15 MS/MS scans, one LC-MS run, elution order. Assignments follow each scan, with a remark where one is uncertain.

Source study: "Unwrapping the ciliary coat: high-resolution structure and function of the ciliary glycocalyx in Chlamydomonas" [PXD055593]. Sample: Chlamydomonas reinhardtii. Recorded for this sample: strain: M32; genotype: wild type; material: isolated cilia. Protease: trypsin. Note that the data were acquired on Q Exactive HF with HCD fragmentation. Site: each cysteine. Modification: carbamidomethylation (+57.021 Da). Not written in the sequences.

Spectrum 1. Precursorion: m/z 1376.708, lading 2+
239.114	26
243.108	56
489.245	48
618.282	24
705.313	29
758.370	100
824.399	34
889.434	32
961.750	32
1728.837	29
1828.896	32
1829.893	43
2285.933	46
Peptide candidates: {"NQTLEHTVTQQQN[Deamidated]QVLALSEANER": "30%", "NQTLEHTVTQQQNQVLALSEANER picked at isotope +1": "25%", "NQTLEHTVTQ[Deamidated]QQNQVLALSEANER": "10%", "NQTLEHTVTQQQNQ[Deamidated]VLALSEANER": "10%"}
A deamidated peptide is hard to tell from a heavier isotope of the unmodified one.
Measured neutral mass: 2751.401 Da
Annotated peaks for the leading candidate: 489.25 [y4], 618.28 [y5], 705.31 [y6], 889.43 [y8], 1728.84 [y15], 1829.89 [y16], 243.11 [b2], 239.11 [int(HT)]

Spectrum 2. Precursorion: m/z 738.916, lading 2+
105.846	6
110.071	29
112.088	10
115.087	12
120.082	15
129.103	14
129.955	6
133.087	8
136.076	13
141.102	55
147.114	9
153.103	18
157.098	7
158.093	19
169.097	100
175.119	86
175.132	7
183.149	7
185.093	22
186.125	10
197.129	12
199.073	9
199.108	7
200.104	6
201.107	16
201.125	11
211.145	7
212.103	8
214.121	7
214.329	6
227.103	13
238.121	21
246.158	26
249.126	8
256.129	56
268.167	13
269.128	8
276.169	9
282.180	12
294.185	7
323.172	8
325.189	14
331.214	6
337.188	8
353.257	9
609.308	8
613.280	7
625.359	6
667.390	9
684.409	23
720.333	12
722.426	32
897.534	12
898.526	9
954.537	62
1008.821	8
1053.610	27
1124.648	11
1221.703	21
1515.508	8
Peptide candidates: {"PASPAVGGGVPALVER": "90%"}
Modified residues: none; Chemical formula: C65H109N19O20; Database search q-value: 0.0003; Measured neutral mass: 1475.817 Da; Order taken from the database: P1-A2, G7-V10, P11-E15
Annotated peaks: 175.12 [y1], 684.41 [y6], 954.54 [y10], 1053.61 [y11], 1124.65 [y12], 1221.70 [y13], 169.10 [b2], 256.13 [b3], 158.09 [y1-17], 667.39 [y6-17], 238.12 [b3-18], 141.10 [a2], 129.10 [int(VG-28)], 157.10 [int(VG)], 185.09 [int(SP)], 197.13 [int(VP)], 214.12 [int(VGG)], 268.17 [int(PAV)], 282.18 [int(PAL)], 325.19 [int(PAVG)], 112.09 [immonium R-17]

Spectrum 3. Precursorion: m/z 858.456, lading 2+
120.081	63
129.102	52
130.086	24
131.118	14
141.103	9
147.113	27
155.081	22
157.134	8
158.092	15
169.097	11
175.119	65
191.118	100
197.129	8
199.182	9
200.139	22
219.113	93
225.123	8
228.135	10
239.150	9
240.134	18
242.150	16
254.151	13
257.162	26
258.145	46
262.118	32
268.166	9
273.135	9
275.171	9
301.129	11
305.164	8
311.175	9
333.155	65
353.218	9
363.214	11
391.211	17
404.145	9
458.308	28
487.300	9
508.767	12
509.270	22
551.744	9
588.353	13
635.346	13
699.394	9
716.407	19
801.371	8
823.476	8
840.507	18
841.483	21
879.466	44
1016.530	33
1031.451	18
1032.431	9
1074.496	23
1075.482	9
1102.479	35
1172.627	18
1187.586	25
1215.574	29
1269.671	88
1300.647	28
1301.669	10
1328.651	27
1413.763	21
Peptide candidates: {"AFNLPGVHYQTLAGAR picked at isotope +1": "99%"}
Modified residues: none; Chemical formula: C78H119N23O21; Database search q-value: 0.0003; Measured neutral mass: 1714.897 Da (M+1 peak); Order taken from the database: A1-F2, G6-V7, L12-A15
Annotated peaks: 175.12 [y1], 487.30 [y5], 588.35 [y6], 716.41 [y7], 879.47 [y8], 1016.53 [y9], 508.77 [y9^2], 1172.63 [y11], 1269.67 [y12], 635.35 [y12^2], 219.11 [b2], 333.16 [b3], 699.39 [b7], 158.09 [y1-17], 191.12 [a2], 305.16 [a3], 155.08 [int(PG)], 200.14 [int(NL-28)], 228.14 [int(NL)], 242.15 [int(LAG)], 254.15 [int(PGV)], 262.12 [int(FN)], 268.17 [int(LPG)], 273.14 [int(HY-28)], 301.13 [int(HY)], 391.21 [int(PGVH)], 120.08 [immonium F], 509.27 [y9^2 M+1]

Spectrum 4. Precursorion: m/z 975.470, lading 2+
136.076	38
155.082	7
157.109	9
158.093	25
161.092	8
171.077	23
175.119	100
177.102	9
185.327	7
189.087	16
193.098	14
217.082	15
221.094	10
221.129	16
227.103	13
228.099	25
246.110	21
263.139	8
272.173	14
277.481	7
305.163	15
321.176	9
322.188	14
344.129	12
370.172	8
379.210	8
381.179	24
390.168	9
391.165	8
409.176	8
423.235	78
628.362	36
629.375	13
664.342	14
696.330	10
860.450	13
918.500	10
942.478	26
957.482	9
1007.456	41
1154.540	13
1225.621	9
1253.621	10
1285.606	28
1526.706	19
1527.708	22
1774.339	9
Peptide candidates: {"STGYVRPMDFVGTDTFR picked at isotope +1": "99%"}
Modified residues: none; Chemical formula: C86H129N23O27S; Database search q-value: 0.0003; Measured neutral mass: 1948.925 Da (M+1 peak); Order taken from the database: S1-T2, V5-R6, P7-D9, G12-D14
Annotated peaks: 175.12 [y1], 322.19 [y2], 423.24 [y3], 696.33 [y6], 942.48 [y8], 1285.61 [y11], 189.09 [b2], 246.11 [b3], 409.18 [b4], 664.34 [b6], 1007.46 [b9], 1154.54 [b10], 1253.62 [b11], 1526.71 [b14], 157.11 [y1-18], 158.09 [y1-17], 305.16 [y2-17], 171.08 [b2-18], 228.10 [b3-18], 391.17 [b4-18], 161.09 [a2], 381.18 [a4], 193.10 [int(GY-28)], 217.08 [int(TD)], 221.09 [int(GY)], 263.14 [int(YV)], 344.13 [int(PMD)], 136.08 [immonium Y], 1527.71 [b14 M+1]

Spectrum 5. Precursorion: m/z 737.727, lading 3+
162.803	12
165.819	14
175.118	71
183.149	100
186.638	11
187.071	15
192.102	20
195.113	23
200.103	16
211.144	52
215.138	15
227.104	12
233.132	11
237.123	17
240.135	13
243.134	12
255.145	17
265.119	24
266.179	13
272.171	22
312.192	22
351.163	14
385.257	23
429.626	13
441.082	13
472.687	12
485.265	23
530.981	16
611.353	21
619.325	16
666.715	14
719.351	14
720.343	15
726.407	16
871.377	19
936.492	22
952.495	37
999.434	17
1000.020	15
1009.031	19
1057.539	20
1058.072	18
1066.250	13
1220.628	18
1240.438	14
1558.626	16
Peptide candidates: {"PPLTSTYTIFHGERPELPR": "90%"}
Modified residues: none; Chemical formula: C101H155N27O29; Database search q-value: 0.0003; Measured neutral mass: 2210.159 Da; Order taken from the database: T4-I9, F10-R14, P15-E16
Annotated peaks: 175.12 [y1], 272.17 [y2], 385.26 [y3], 611.35 [y5], 619.33 [y10^2], 952.50 [y16^2], 1009.03 [y17^2], 195.11 [b2], 255.15 [y2-17], 936.49 [y8-17], 1220.63 [y10-17], 1000.02 [y17-18^2], 312.19 [int(PLT)]

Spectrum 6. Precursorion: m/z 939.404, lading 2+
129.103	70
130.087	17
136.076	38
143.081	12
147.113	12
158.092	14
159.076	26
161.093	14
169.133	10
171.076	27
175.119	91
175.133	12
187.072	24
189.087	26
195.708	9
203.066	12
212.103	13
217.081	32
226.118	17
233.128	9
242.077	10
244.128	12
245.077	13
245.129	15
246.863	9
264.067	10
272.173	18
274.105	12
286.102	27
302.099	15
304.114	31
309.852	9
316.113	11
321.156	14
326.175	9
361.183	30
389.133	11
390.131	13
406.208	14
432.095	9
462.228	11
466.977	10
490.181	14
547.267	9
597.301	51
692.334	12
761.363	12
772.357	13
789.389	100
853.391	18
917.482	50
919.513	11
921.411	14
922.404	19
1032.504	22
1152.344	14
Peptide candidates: {"TSDADEYDKPFM[Oxidation]TGER": "85%"}
Modified residues: oxidation on M12; Chemical formula: C78H116N20O32S; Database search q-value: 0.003; Measured neutral mass: 1876.793 Da; Order taken from the database: T1-S2, A4-D5, E6-K9, P10-M12, G14-E15
Annotated peaks: 175.12 [y1], 361.18 [y3], 462.23 [y4], 853.39 [y7], 189.09 [b2], 304.11 [b3], 490.18 [b5], 158.09 [y1-17], 692.33 [y6-64], 789.39 [y7-64], 917.48 [y8-64], 171.08 [b2-18], 286.10 [b3-18], 161.09 [a2], 274.11 [int(SDA)], 302.10 [int(DAD)], 316.11 [int(ADE)], 389.13 [int(SDAD)], 136.08 [immonium Y]

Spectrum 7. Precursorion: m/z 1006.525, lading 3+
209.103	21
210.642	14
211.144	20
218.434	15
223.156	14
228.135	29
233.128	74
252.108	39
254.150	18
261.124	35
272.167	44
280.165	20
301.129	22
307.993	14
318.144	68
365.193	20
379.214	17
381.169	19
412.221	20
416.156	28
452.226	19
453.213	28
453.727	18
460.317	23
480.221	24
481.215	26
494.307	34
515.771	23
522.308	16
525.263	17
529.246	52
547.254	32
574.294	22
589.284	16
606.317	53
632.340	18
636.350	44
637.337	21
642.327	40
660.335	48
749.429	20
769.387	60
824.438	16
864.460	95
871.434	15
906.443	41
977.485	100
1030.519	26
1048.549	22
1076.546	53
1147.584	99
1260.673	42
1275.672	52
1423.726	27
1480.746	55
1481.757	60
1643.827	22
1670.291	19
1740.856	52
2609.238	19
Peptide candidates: {"LASLHNLDPSLNPYGYIAVAHYSTGVSR picked at isotope +2": "99%"}
Modified residues: none; Chemical formula: C136H207N37O41; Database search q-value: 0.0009; Measured neutral mass: 3016.553 Da (M+2 peak); Order taken from the database: L1-H5, P9-S10, L11-N12, S23-R28
Annotated peaks: 606.32 [y6], 769.39 [y7], 906.44 [y8], 453.73 [y8^2], 977.49 [y9], 1076.55 [y10], 1147.58 [y11], 574.29 [y11^2], 1260.67 [y12], 1423.73 [y13], 1480.75 [y14], 1643.83 [y15], 1740.86 [y16], 522.31 [b5], 636.35 [b6], 749.43 [b7], 864.46 [b8], 1048.55 [b10], 1275.67 [b12], 589.28 [y6-17], 254.15 [b3-18], 1030.52 [b10-18], 515.77 [b10-18^2], 494.31 [a5], 209.10 [int(AH)], 228.14 [int(NL)], 233.13 [int(PY-28)], 252.11 [int(HN)], 261.12 [int(PY)], 301.13 [int(HY)], 318.14 [int(PYG)], 365.19 [int(LHN)], 412.22 [int(PSLN)], 452.23 [int(SLHN)], 480.22 [int(HNLD)], 1481.76 [y14 M+1]

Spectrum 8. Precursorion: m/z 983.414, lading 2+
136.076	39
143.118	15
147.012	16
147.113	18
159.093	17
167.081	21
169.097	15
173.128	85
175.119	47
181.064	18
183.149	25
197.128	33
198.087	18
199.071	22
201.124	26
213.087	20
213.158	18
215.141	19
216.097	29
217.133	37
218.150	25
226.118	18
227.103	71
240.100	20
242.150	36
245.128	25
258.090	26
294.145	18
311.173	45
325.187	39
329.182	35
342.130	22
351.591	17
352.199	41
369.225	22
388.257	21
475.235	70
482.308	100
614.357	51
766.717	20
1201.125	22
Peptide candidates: {"SIEDPFEQDDWEPCAK": "55%"}
Measured neutral mass: 1964.813 Da
Annotated peaks: 147.11 [y1], 218.15 [y2], 475.24 [y4], 201.12 [b2], 173.13 [a2], 159.09 [immonium W]

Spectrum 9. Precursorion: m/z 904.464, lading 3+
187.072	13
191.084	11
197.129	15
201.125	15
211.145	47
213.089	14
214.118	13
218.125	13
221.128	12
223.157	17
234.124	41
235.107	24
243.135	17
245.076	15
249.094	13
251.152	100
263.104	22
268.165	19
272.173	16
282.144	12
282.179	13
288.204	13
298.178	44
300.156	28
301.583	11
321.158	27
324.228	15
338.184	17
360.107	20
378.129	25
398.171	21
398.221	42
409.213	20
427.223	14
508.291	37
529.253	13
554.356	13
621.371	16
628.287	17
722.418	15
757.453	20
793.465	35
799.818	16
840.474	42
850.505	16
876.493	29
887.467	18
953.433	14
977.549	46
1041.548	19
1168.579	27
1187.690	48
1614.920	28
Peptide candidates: {"LADFDDEVKPLSEPITM[Oxidation]ATIGIYR picked at isotope +1": "90%"}
Modified residues: oxidation on M17; Chemical formula: C121H192N28O40S; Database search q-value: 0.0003; Measured neutral mass: 2710.370 Da (M+1 peak); Order taken from the database: L1-D3, F4-I15, T16-M17, G21-I22, Y23-R24
Annotated peaks: 338.18 [y2], 508.29 [y4], 621.37 [y5], 722.42 [y6], 793.47 [y7], 1041.55 [y9], 300.16 [b3], 321.16 [y2-17], 876.49 [y8-64], 977.55 [y9-64], 1187.69 [y11-64], 282.14 [b3-18]

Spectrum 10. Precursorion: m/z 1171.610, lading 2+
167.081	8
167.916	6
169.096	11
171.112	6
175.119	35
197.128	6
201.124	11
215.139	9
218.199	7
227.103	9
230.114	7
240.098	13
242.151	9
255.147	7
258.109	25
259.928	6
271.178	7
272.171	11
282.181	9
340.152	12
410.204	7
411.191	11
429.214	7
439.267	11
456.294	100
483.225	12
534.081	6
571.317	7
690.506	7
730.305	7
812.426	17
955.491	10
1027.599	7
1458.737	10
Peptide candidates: {"QEVAALEAAGCTIIQVDDPALR picked at isotope +2": "55%", "QEVAALEAAGCTIIQ[Deamidated]VDDPALR picked at isotope +1": "5%"}
A deamidated peptide is hard to tell from a heavier isotope of the unmodified one.
Measured neutral mass: 2341.205 Da (M+2 peak)
Annotated peaks for the leading candidate: 175.12 [y1], 456.29 [y4], 571.32 [y5], 258.11 [b2], 271.18 [y2-17], 439.27 [y4-17], 240.10 [b2-18], 340.15 [b3-17], 410.20 [b4-18], 411.19 [b4-17], 230.11 [a2], 169.10 [int(PA)], 171.11 [int(VA)], 197.13 [int(TI-18)], 215.14 [int(TI)], 242.15 [int(IQ)], 282.18 [int(PAL)]

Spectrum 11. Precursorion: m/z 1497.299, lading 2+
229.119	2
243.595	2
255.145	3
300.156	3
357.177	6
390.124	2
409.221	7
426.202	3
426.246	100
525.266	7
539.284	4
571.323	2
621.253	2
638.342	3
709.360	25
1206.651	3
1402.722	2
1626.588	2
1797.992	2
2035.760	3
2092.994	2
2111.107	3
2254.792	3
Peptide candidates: {"DLAGLSVVQPVGPELHASATLIDPADPGPR picked at isotope +1": "60%"}
Measured neutral mass: 2992.583 Da (M+1 peak)
Annotated peaks: 426.25 [y4], 709.36 [y7], 229.12 [b2], 300.16 [b3], 357.18 [b4], 255.15 [y2-17], 409.22 [y4-17], 539.28 [b6-18], 638.34 [b7-18]

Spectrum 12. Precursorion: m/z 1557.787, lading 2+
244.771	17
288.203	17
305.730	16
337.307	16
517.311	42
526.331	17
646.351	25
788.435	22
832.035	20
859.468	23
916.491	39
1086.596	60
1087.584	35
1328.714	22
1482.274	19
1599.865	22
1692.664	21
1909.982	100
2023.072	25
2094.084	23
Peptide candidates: {"LLGASAGADEAAIGGGGM[Oxidation]GGGVLEGLGAAAESAALR picked at isotope +1": "60%"}
Measured neutral mass: 3113.559 Da (M+1 peak)
Annotated peaks: 288.20 [y2], 517.31 [y5], 646.35 [y6], 788.44 [y8], 859.47 [y9], 916.49 [y10], 1086.60 [y12], 1328.71 [y14], 1909.98 [y23-64], 2023.07 [y24-64]

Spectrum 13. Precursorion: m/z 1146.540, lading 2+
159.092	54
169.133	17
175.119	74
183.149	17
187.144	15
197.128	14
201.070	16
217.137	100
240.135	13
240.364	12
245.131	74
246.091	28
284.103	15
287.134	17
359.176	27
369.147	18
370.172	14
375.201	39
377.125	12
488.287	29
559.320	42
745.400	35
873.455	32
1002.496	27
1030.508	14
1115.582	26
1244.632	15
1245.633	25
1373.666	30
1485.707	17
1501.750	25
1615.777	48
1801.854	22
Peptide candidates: {"MLMNWNQEELEQWALAER picked at isotope +1": "95%"}
Modified residues: none; Chemical formula: C100H151N27O31S2; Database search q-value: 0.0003; Measured neutral mass: 2291.065 Da (M+1 peak); Order taken from the database: M1-L2, M3-N4, A16-E17
Annotated peaks: 175.12 [y1], 375.20 [y3], 488.29 [y4], 559.32 [y5], 745.40 [y6], 873.46 [y7], 1002.50 [y8], 1115.58 [y9], 1244.63 [y10], 1373.67 [y11], 1501.75 [y12], 1615.78 [y13], 1801.85 [y14], 245.13 [b2], 287.13 [y2-17], 217.14 [a2], 246.09 [int(MN)], 359.18 [int(LMN)], 159.09 [immonium W], 1245.63 [y10 M+1]

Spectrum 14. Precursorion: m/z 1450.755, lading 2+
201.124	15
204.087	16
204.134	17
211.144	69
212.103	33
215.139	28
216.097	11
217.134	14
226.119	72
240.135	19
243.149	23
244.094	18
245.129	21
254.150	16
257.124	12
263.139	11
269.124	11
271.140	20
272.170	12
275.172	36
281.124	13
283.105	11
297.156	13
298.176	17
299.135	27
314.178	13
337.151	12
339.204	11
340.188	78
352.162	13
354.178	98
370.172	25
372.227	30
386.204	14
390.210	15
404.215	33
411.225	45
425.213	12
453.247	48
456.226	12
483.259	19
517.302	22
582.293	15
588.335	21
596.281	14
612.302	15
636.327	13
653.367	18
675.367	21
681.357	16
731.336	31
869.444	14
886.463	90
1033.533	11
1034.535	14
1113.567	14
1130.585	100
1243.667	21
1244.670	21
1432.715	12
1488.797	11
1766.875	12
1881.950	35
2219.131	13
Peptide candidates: {"GNVPLEAPQQVYDLMLPFPNSALEGAK picked at isotope +2": "90%"}
Modified residues: none; Chemical formula: C131H204N32O40S; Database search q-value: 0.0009; Measured neutral mass: 2899.495 Da (M+2 peak); Order taken from the database: G1-V3, P4-A7, P8-Q10, V11-M15, P19-N20, G25-K27
Annotated peaks: 275.17 [y3], 404.22 [y4], 517.30 [y5], 588.34 [y6], 675.37 [y7], 886.46 [y9], 1033.53 [y10], 1130.59 [y11], 1243.67 [y12], 271.14 [b3], 681.36 [b7], 1034.54 [b10], 201.12 [y2-17], 386.20 [y4-18], 869.44 [y9-17], 1113.57 [y11-17], 243.15 [a3], 281.12 [int(PNS-18)], 297.16 [int(APQ)], 299.14 [int(PNS)], 340.19 [int(PLE)], 354.18 [int(PQQ)], 370.17 [int(PNSA)], 411.23 [int(PLEA)], 425.21 [int(APQQ)], 453.25 [int(PQQV)], 456.23 [int(PFPN)], 483.26 [int(PNSAL)], 612.30 [int(PNSALE)], 731.34 [int(PQQVYD)], 1244.67 [y12 M+1]

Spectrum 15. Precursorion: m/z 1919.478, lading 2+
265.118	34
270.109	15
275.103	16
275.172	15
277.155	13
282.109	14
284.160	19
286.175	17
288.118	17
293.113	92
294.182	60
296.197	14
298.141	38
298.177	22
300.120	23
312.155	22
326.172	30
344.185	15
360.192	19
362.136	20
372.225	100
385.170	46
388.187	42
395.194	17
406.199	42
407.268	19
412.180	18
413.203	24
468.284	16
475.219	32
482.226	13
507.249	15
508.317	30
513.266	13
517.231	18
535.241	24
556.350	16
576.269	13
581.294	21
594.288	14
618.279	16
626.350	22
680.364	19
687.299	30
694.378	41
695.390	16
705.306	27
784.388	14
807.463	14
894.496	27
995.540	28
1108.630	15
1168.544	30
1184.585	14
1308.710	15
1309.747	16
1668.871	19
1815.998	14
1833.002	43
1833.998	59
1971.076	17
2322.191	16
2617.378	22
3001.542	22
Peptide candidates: {"EYIETSLPAESPVVYGMHPN[Deamidated]AELSLLTSLGETLFK picked at isotope +1": "90%"}
Modified residues: deamidation on N20; Chemical formula: C174H270N38O57S; Measured neutral mass: 3836.941 Da (M+1 peak); Order taken from the database: E1-Y2, T5-L7, P8-S11, P12-V14, Y15-M17, P19-L25, G30-E31, F34-K35
Annotated peaks: 294.18 [y2], 407.27 [y3], 508.32 [y4], 694.38 [y6], 807.46 [y7], 894.50 [y8], 995.54 [y9], 1108.63 [y10], 1834.00 [y17], 1971.08 [y18], 2322.19 [y21], 2617.38 [y24], 3001.54 [y28], 293.11 [b2], 406.20 [b3], 535.24 [b4], 277.16 [y2-17], 1816.00 [y17-18], 275.10 [b2-18], 388.19 [b3-18], 517.23 [b4-18], 618.28 [b5-18], 705.31 [b6-18], 265.12 [a2], 507.25 [a4], 270.11 [int(AES-18)], 284.16 [int(SPV)], 288.12 [int(AES)], 296.20 [int(PVV)], 298.14 [int(PAE)], 298.18 [int(SLP)], 326.17 [int(IET-18)], 344.19 [int(IET)], 413.20 [int(ESPV)], 482.23 [int(PAESP)], 581.29 [int(PAESPV)]